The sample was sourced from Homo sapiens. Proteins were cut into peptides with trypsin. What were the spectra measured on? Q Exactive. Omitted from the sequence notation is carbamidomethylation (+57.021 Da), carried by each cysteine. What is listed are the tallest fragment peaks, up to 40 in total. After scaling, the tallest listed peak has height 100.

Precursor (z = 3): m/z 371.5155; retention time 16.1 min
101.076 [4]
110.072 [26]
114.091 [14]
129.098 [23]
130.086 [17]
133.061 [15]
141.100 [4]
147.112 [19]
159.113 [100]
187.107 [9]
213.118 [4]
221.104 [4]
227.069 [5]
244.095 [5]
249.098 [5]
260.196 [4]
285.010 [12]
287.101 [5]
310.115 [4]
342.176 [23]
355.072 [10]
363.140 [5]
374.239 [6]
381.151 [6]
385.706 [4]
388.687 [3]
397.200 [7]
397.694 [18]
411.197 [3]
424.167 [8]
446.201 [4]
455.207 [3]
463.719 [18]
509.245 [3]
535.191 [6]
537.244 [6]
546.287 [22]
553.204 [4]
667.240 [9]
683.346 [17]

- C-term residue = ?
  K, lysine.

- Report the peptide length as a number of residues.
  10 residues in total.

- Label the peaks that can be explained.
  - a2, 159.113
- immonium H, 110.072
- y6++, 342.176
- y5, 546.287
- y1, 147.112
- y7-NH3++, 397.694
- y8++, 463.719
- y1-NH3, 130.086
- y6, 683.346
- b2, 187.107
- y7-H2O++, 397.200
- internal-DQH, 381.151
- y3, 374.239
- internal-GDN, 287.101
- y2, 260.196
- internal-HGD, 310.115
- y8-NH3++, 455.207

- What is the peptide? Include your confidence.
  #1 SVDQHGDNLK (99%)

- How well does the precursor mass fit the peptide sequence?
  We calculate m/z 371.5159, so the error is -1.0 ppm.

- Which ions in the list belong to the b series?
  b2.